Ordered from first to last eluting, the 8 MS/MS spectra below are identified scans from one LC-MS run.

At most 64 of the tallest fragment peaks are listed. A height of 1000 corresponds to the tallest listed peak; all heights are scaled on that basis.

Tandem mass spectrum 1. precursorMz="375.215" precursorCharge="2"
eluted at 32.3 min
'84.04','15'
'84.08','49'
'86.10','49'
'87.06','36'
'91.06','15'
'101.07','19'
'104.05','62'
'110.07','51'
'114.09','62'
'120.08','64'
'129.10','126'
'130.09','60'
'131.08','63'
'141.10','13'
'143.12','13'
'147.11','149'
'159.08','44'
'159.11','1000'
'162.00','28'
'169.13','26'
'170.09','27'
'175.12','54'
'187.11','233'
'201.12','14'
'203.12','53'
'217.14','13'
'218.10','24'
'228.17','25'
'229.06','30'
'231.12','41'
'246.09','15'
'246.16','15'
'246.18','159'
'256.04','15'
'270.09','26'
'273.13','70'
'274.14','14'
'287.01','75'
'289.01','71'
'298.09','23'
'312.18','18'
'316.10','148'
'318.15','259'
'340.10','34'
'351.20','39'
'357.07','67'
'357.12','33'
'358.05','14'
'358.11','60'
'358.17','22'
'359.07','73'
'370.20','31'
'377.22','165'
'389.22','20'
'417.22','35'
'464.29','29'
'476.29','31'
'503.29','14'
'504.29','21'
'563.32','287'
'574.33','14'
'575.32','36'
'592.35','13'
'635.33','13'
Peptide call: SVSVMVK, very strong, 99%
Theoretical neutral mass: 748.4153 Da | Share of listed intensity explained: 62% | Backbone bonds with an ion: 5 of 6 | Protein match: Titin (Ttn, A2ASS6) | Organism: Mus musculus | Neutral mass: 748.415 Da | Order not shown by the fragments: S1-V2
Peak annotations:
'84.04','15' ?
'84.08','49' imm(K-NH3)
'86.10','49' ?
'87.06','36' ?
'91.06','15' ?
'101.07','19' ?
'104.05','62' imm(M)
'110.07','51' ?
'114.09','62' ?
'120.08','64' ?
'129.10','126' y1-H2O
'130.09','60' y1-NH3
'131.08','63' ?
'141.10','13' ?
'143.12','13' ?
'147.11','149' y1
'159.08','44' ?
'159.11','1000' a2
'162.00','28' ?
'169.13','26' ?
'170.09','27' ?
'175.12','54' ?
'187.11','233' b2
'201.12','14' ?
'203.12','53' internal VM-CO
'217.14','13' ?
'218.10','24' ?
'228.17','25' y2-H2O
'229.06','30' ?
'231.12','41' internal VM
'246.09','15' ?
'246.16','15' ?
'246.18','159' y2
'256.04','15' ?
'270.09','26' ?
'273.13','70' ?
'274.14','14' b3
'287.01','75' ?
'289.01','71' ?
'298.09','23' ?
'312.18','18' ?
'316.10','148' ?
'318.15','259' internal SVM
'340.10','34' ?
'351.20','39' ?
'357.07','67' ?
'357.12','33' ?
'358.05','14' ?
'358.11','60' ?
'358.17','22' ?
'359.07','73' ?
'370.20','31' ?
'377.22','165' y3
'389.22','20' ?
'417.22','35' internal VSVM
'464.29','29' ?
'476.29','31' y4
'503.29','14' ?
'504.29','21' ?
'563.32','287' y5
'574.33','14' ?
'575.32','36' ?
'592.35','13' ?
'635.33','13' ?

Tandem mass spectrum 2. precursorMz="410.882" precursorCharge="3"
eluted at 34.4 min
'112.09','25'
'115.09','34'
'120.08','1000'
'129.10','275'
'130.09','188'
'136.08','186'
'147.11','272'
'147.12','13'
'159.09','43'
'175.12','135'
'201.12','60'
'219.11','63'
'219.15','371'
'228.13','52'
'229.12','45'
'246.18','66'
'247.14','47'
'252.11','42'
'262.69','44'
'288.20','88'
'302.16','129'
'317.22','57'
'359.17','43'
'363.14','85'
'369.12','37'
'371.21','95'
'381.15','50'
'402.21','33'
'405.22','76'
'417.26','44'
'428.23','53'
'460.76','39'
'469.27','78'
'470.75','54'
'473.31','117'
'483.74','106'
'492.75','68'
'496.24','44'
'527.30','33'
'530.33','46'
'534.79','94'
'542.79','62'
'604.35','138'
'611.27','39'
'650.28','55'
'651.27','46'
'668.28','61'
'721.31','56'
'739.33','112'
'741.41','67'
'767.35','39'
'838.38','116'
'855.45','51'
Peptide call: FVENHMGVAVK, very strong, 99%
Theoretical neutral mass: 1229.6227 Da | Share of listed intensity explained: 63% | Backbone bonds with an ion: 8 of 10 | Protein match: Adenylosuccinate synthetase isozyme 1 (Adss1, P28650) | Organism: Mus musculus | Neutral mass: 1229.624 Da | Order not shown by the fragments: F1-V2, G7-V8
Peak annotations:
'112.09','25' ?
'115.09','34' ?
'120.08','1000' imm(F)
'129.10','275' y1-H2O
'130.09','188' y1-NH3
'136.08','186' ?
'147.11','272' y1
'147.12','13' ?
'159.09','43' ?
'175.12','135' ?
'201.12','60' internal VE-CO
'219.11','63' ?
'219.15','371' a2
'228.13','52' internal GVA
'229.12','45' internal VE
'246.18','66' y2
'247.14','47' b2
'252.11','42' internal NH
'262.69','44' ?
'288.20','88' ?
'302.16','129' ?
'317.22','57' y3
'359.17','43' internal MGVA
'363.14','85' internal ENH-H2O
'369.12','37' ?
'371.21','95' y7(2+)
'381.15','50' internal ENH
'402.21','33' ?
'405.22','76' ?
'417.26','44' ?
'428.23','53' y8(2+)
'460.76','39' ?
'469.27','78' ?
'470.75','54' ?
'473.31','117' y5
'483.74','106' y9-H2O(2+)
'492.75','68' y9(2+)
'496.24','44' ?
'527.30','33' ?
'530.33','46' ?
'534.79','94' ?
'542.79','62' ?
'604.35','138' y6
'611.27','39' ?
'650.28','55' ?
'651.27','46' ?
'668.28','61' ?
'721.31','56' ?
'739.33','112' ?
'741.41','67' y7
'767.35','39' ?
'838.38','116' ?
'855.45','51' y8

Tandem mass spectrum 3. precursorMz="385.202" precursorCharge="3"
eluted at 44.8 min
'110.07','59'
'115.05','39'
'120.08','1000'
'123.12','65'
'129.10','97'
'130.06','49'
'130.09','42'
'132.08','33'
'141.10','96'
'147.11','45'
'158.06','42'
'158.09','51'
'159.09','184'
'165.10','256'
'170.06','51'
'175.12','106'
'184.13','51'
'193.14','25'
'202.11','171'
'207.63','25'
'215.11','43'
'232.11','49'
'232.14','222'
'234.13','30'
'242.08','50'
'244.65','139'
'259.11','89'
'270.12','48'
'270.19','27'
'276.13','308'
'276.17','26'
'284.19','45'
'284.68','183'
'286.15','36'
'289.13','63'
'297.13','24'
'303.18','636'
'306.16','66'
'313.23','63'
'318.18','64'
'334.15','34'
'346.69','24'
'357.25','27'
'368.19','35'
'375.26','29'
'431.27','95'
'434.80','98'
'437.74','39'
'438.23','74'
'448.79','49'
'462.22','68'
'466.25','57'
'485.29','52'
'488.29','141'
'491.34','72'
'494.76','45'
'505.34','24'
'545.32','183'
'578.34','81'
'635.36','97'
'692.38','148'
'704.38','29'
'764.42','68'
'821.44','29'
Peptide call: FQWFK(+114.04)AGR, very strong, 99%
Theoretical neutral mass: 1152.5829 Da | Share of listed intensity explained: 51% | Backbone bonds with an ion: 6 of 7 | Protein match: Titin (Ttn, A2ASS6) | Organism: Mus musculus | Neutral mass: 1152.584 Da | Order not shown by the fragments: F1-Q2
Peak annotations:
'110.07','59' ?
'115.05','39' ?
'120.08','1000' imm(F)
'123.12','65' ?
'129.10','97' ?
'130.06','49' ?
'130.09','42' ?
'132.08','33' ?
'141.10','96' ?
'147.11','45' ?
'158.06','42' ?
'158.09','51' y1-NH3
'159.09','184' imm(W)
'165.10','256' ?
'170.06','51' ?
'175.12','106' y1
'184.13','51' ?
'193.14','25' ?
'202.11','171' ?
'207.63','25' ?
'215.11','43' y2-NH3
'232.11','49' ?
'232.14','222' y2
'234.13','30' ?
'242.08','50' ?
'244.65','139' ?
'259.11','89' b2-NH3
'270.12','48' ?
'270.19','27' ?
'276.13','308' b2
'276.17','26' ?
'284.19','45' ?
'284.68','183' ?
'286.15','36' y3-NH3
'289.13','63' ?
'297.13','24' ?
'303.18','636' y3
'306.16','66' internal WF-CO
'313.23','63' ?
'318.18','64' ?
'334.15','34' internal WF
'346.69','24' y5(2+)
'357.25','27' ?
'368.19','35' ?
'375.26','29' ?
'431.27','95' ?
'434.80','98' ?
'437.74','39' ?
'438.23','74' ?
'448.79','49' ?
'462.22','68' b3
'466.25','57' ?
'485.29','52' ?
'488.29','141' ?
'491.34','72' ?
'494.76','45' ?
'505.34','24' ?
'545.32','183' y4
'578.34','81' ?
'635.36','97' ?
'692.38','148' y5
'704.38','29' ?
'764.42','68' ?
'821.44','29' ?

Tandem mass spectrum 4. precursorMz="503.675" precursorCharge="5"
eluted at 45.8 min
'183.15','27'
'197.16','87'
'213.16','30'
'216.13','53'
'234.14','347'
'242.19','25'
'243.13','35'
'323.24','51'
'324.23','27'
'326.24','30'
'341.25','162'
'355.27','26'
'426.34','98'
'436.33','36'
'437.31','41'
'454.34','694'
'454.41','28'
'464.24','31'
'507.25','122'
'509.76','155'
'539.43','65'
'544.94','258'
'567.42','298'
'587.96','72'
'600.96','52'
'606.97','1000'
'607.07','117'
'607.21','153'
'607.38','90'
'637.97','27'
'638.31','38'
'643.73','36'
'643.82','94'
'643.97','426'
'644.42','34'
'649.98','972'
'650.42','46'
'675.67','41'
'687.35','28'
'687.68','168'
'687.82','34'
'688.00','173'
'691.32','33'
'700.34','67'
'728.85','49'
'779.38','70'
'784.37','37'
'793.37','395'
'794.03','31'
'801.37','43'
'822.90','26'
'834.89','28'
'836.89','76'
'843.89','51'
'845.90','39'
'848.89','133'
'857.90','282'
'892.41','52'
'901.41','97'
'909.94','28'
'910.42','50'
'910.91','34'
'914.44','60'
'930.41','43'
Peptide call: KLVILEGELERSEERAEVAESK, very strong, 99%
Theoretical neutral mass: 2513.3337 Da | Share of listed intensity explained: 60% | Backbone bonds with an ion: 11 of 21 | Protein match: Tropomyosin beta chain (Tpm2, P58774) | Organism: Mus musculus | Neutral mass: 2513.339 Da | Order not shown by the fragments: K1-L2, R11-E13, E14-E20, S21-K22
Peak annotations:
'183.15','27' ?
'197.16','87' ?
'213.16','30' internal LV
'216.13','53' y2-H2O
'234.14','347' y2
'242.19','25' b2
'243.13','35' internal LE
'323.24','51' b3-H2O
'324.23','27' b3-NH3
'326.24','30' internal LVI
'341.25','162' b3
'355.27','26' ?
'426.34','98' a4
'436.33','36' b4-H2O
'437.31','41' b4-NH3
'454.34','694' b4
'454.41','28' ?
'464.24','31' y12(3+)
'507.25','122' y13(3+)
'509.76','155' y9(2+)
'539.43','65' a5
'544.94','258' y14(3+)
'567.42','298' b5
'587.96','72' y15(3+)
'600.96','52' ?
'606.97','1000' y16(3+)
'607.07','117' ?
'607.21','153' ?
'607.38','90' ?
'637.97','27' ?
'638.31','38' ?
'643.73','36' ?
'643.82','94' ?
'643.97','426' ?
'644.42','34' ?
'649.98','972' y17(3+)
'650.42','46' ?
'675.67','41' ?
'687.35','28' ?
'687.68','168' y18(3+)
'687.82','34' ?
'688.00','173' ?
'691.32','33' ?
'700.34','67' ?
'728.85','49' ?
'779.38','70' ?
'784.37','37' ?
'793.37','395' ?
'794.03','31' ?
'801.37','43' ?
'822.90','26' ?
'834.89','28' ?
'836.89','76' ?
'843.89','51' ?
'845.90','39' ?
'848.89','133' ?
'857.90','282' ?
'892.41','52' ?
'901.41','97' ?
'909.94','28' y16(2+)
'910.42','50' ?
'910.91','34' ?
'914.44','60' ?
'930.41','43' ?

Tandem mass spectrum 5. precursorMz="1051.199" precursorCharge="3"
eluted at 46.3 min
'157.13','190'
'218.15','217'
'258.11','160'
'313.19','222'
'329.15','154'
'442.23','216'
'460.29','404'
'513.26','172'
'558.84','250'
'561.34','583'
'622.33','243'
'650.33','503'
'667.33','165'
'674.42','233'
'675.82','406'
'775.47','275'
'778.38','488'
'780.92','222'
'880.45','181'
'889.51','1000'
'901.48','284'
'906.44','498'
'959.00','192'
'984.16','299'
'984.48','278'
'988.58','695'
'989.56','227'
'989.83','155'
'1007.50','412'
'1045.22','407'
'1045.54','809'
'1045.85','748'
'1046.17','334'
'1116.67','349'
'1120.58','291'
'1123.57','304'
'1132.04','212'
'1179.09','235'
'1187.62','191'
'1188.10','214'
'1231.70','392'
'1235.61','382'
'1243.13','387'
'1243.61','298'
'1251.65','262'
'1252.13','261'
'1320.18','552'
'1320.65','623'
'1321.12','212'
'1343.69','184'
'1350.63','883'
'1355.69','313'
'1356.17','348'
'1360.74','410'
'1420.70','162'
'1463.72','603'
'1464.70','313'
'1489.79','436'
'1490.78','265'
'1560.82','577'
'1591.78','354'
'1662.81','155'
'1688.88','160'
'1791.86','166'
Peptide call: ALQEAHQQTLDDLQAEEDKVNTLTK(+114.04)AK, very strong, 99%
Theoretical neutral mass: 3150.5793 Da | Share of listed intensity explained: 75% | Backbone bonds with an ion: 23 of 26 | Neutral mass: 3150.575 Da | Order not shown by the fragments: A1-Q3, A26-K27
Peak annotations:
'157.13','190' a2
'218.15','217' y2
'258.11','160' internal QE
'313.19','222' b3
'329.15','154' internal QEA
'442.23','216' b4
'460.29','404' y3
'513.26','172' b5
'558.84','250' y9(2+)
'561.34','583' y4
'622.33','243' a6
'650.33','503' b6
'667.33','165' ?
'674.42','233' y5
'675.82','406' b12(2+)
'775.47','275' y6
'778.38','488' b7
'780.92','222' y13(2+)
'880.45','181' ?
'889.51','1000' y7
'901.48','284' y15(2+)
'906.44','498' b8
'959.00','192' y16(2+)
'984.16','299' ?
'984.48','278' ?
'988.58','695' y8
'989.56','227' ?
'989.83','155' ?
'1007.50','412' b9
'1045.22','407' ?
'1045.54','809' precursor-NH3(3+)
'1045.85','748' ?
'1046.17','334' ?
'1116.67','349' y9
'1120.58','291' b10
'1123.57','304' y19(2+)
'1132.04','212' b20(2+)
'1179.09','235' y20-NH3(2+)
'1187.62','191' y20(2+)
'1188.10','214' ?
'1231.70','392' y10
'1235.61','382' b11
'1243.13','387' y21-NH3(2+)
'1243.61','298' ?
'1251.65','262' y21(2+)
'1252.13','261' ?
'1320.18','552' y22(2+)
'1320.65','623' ?
'1321.12','212' ?
'1343.69','184' y11-NH3
'1350.63','883' b12
'1355.69','313' y23(2+)
'1356.17','348' ?
'1360.74','410' y11
'1420.70','162' ?
'1463.72','603' b13
'1464.70','313' ?
'1489.79','436' y12
'1490.78','265' ?
'1560.82','577' y13
'1591.78','354' b14
'1662.81','155' b15
'1688.88','160' y14
'1791.86','166' b16

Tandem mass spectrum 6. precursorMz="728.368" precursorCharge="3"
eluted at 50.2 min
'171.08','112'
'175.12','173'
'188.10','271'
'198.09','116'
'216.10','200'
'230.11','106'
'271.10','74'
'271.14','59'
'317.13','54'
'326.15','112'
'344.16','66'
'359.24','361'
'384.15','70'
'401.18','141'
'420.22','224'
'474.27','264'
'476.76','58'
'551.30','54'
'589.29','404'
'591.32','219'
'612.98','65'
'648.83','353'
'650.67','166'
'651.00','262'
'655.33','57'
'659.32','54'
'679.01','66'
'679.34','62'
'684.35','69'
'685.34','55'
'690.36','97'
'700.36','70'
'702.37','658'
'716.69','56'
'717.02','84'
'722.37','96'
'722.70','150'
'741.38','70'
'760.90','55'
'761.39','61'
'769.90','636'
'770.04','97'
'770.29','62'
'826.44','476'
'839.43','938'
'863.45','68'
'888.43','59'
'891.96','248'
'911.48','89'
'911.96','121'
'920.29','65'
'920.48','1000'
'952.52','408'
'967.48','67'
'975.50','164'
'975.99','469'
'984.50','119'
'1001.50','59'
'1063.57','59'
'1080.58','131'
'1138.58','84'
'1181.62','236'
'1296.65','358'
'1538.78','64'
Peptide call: NTQGMLK(+114.04)DTQLHLDDALR, very strong, 99%
Theoretical neutral mass: 2182.0801 Da | Share of listed intensity explained: 84% | Backbone bonds with an ion: 16 of 17 | Protein match: Myosin-4 (Myh4, Q5SX39) | Organism: Mus musculus | Neutral mass: 2182.082 Da | Order not shown by the fragments: A16-L17
Peak annotations:
'171.08','112' ?
'175.12','173' y1
'188.10','271' a2
'198.09','116' b2-H2O
'216.10','200' b2
'230.11','106' internal TQ
'271.10','74' ?
'271.14','59' ?
'317.13','54' internal QGM
'326.15','112' b3-H2O
'344.16','66' b3
'359.24','361' y3
'384.15','70' b4-NH3
'401.18','141' b4
'420.22','224' y7(2+)
'474.27','264' y4
'476.76','58' y8(2+)
'551.30','54' ?
'589.29','404' y5
'591.32','219' y10(2+)
'612.98','65' ?
'648.83','353' y11(2+)
'650.67','166' ?
'651.00','262' ?
'655.33','57' ?
'659.32','54' ?
'679.01','66' ?
'679.34','62' ?
'684.35','69' ?
'685.34','55' y6-NH3
'690.36','97' y17(3+)
'700.36','70' ?
'702.37','658' y6
'716.69','56' ?
'717.02','84' ?
'722.37','96' precursor-H2O(3+)
'722.70','150' precursor-NH3(3+)
'741.38','70' ?
'760.90','55' y12-H2O(2+)
'761.39','61' y12-NH3(2+)
'769.90','636' y12(2+)
'770.04','97' ?
'770.29','62' ?
'826.44','476' y13(2+)
'839.43','938' y7
'863.45','68' ?
'888.43','59' ?
'891.96','248' y14(2+)
'911.48','89' y15-H2O(2+)
'911.96','121' y15-NH3(2+)
'920.29','65' ?
'920.48','1000' y15(2+)
'952.52','408' y8
'967.48','67' ?
'975.50','164' y16-H2O(2+)
'975.99','469' y16-NH3(2+)
'984.50','119' y16(2+)
'1001.50','59' ?
'1063.57','59' y9-NH3
'1080.58','131' y9
'1138.58','84' ?
'1181.62','236' y10
'1296.65','358' y11
'1538.78','64' y12

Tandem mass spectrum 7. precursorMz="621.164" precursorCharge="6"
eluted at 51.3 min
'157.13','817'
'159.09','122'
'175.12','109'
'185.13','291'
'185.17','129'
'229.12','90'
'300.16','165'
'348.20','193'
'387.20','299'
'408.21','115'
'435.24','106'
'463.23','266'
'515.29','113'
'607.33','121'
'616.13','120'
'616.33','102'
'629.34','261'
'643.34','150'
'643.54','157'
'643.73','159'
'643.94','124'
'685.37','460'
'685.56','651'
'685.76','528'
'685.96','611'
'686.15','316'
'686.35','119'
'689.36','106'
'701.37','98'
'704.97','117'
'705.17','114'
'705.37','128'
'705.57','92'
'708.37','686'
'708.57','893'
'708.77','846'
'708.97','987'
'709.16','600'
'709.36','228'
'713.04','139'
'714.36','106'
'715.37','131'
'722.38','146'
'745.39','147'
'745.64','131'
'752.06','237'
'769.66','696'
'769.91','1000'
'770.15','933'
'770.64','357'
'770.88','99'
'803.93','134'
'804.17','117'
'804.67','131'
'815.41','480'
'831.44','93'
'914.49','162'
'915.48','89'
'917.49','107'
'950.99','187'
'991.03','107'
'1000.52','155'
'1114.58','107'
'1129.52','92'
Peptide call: ALDPLHPPGPPKDLHHVDVDKTEVSLVWNKPDR, strong, 90%
Theoretical neutral mass: 3720.9376 Da | Share of listed intensity explained: 24% | Backbone bonds with an ion: 14 of 32 | Protein match: Titin (Ttn, A2ASS6) | Organism: Mus musculus | Neutral mass: 3720.940 Da | Order not shown by the fragments: A1-L2, P4-H15, D18-K21, T22-E23, S25-L26, P31-D32
Peak annotations:
'157.13','817' a2
'159.09','122' imm(W)
'175.12','109' y1
'185.13','291' b2
'185.17','129' ?
'229.12','90' ?
'300.16','165' b3
'348.20','193' internal PLH
'387.20','299' y3
'408.21','115' y6(2+)
'435.24','106' ?
'463.23','266' internal DPLH
'515.29','113' y4
'607.33','121' y10(2+)
'616.13','120' ?
'616.33','102' ?
'629.34','261' y5
'643.34','150' ?
'643.54','157' ?
'643.73','159' ?
'643.94','124' ?
'685.37','460' ?
'685.56','651' ?
'685.76','528' ?
'685.96','611' ?
'686.15','316' ?
'686.35','119' ?
'689.36','106' ?
'701.37','98' ?
'704.97','117' ?
'705.17','114' ?
'705.37','128' ?
'705.57','92' ?
'708.37','686' ?
'708.57','893' ?
'708.77','846' ?
'708.97','987' ?
'709.16','600' ?
'709.36','228' ?
'713.04','139' y18(3+)
'714.36','106' ?
'715.37','131' ?
'722.38','146' y12(2+)
'745.39','147' ?
'745.64','131' ?
'752.06','237' ?
'769.66','696' ?
'769.91','1000' ?
'770.15','933' ?
'770.64','357' ?
'770.88','99' ?
'803.93','134' ?
'804.17','117' ?
'804.67','131' ?
'815.41','480' y6
'831.44','93' ?
'914.49','162' y7
'915.48','89' ?
'917.49','107' ?
'950.99','187' y16(2+)
'991.03','107' ?
'1000.52','155' y17(2+)
'1114.58','107' y9
'1129.52','92' ?

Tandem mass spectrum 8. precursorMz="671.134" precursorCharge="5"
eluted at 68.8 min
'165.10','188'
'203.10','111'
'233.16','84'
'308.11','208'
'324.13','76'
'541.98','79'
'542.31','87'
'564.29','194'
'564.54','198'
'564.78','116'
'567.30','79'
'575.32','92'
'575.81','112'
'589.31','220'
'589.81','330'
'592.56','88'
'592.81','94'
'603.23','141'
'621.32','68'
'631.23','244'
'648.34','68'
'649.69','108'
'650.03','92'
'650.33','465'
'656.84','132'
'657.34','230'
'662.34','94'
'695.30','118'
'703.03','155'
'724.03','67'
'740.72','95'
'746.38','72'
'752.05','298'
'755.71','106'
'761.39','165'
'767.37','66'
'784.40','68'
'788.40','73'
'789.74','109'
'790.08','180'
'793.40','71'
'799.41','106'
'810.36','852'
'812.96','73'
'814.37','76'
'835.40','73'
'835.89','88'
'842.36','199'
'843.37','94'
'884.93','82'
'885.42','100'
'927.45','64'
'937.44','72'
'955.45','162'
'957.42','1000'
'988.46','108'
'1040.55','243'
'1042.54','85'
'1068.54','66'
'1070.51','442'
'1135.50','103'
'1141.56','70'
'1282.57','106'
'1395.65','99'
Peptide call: FC(+57.02)ADHPFLFFIHHVKTNGILFC(+57.02)GRFSSP, strong, 90%
Theoretical neutral mass: 3350.6270 Da | Share of listed intensity explained: 42% | Backbone bonds with an ion: 12 of 27 | Neutral mass: 3350.634 Da | Order not shown by the fragments: F1-C2, A3-H5, P6-F9, K15-I19, G23-S26, S27-P28
Peak annotations:
'165.10','188' ?
'203.10','111' y2
'233.16','84' ?
'308.11','208' b2
'324.13','76' internal ADH
'541.98','79' ?
'542.31','87' ?
'564.29','194' ?
'564.54','198' ?
'564.78','116' ?
'567.30','79' ?
'575.32','92' ?
'575.81','112' ?
'589.31','220' ?
'589.81','330' ?
'592.56','88' ?
'592.81','94' ?
'603.23','141' a5
'621.32','68' ?
'631.23','244' b5
'648.34','68' ?
'649.69','108' ?
'650.03','92' ?
'650.33','465' y6
'656.84','132' ?
'657.34','230' ?
'662.34','94' ?
'695.30','118' ?
'703.03','155' ?
'724.03','67' ?
'740.72','95' ?
'746.38','72' ?
'752.05','298' ?
'755.71','106' ?
'761.39','165' b19(3+)
'767.37','66' ?
'784.40','68' ?
'788.40','73' ?
'789.74','109' ?
'790.08','180' ?
'793.40','71' ?
'799.41','106' ?
'810.36','852' y7
'812.96','73' ?
'814.37','76' ?
'835.40','73' b13(2+)
'835.89','88' ?
'842.36','199' ?
'843.37','94' ?
'884.93','82' b14(2+)
'885.42','100' ?
'927.45','64' ?
'937.44','72' ?
'955.45','162' ?
'957.42','1000' y8
'988.46','108' ?
'1040.55','243' ?
'1042.54','85' ?
'1068.54','66' ?
'1070.51','442' y9
'1135.50','103' b9
'1141.56','70' b19(2+)
'1282.57','106' b10
'1395.65','99' b11

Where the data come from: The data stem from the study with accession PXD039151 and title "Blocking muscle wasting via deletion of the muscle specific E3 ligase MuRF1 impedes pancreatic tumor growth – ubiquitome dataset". Origin (species): Mus musculus. Sample details: material: tibialis anterior muscle (pooled); extract: diGly (K-ε-GG) ubiquitin remnant peptide enrichment. The digest was prepared with trypsin. Setup: Orbitrap Fusion Lumos, HCD.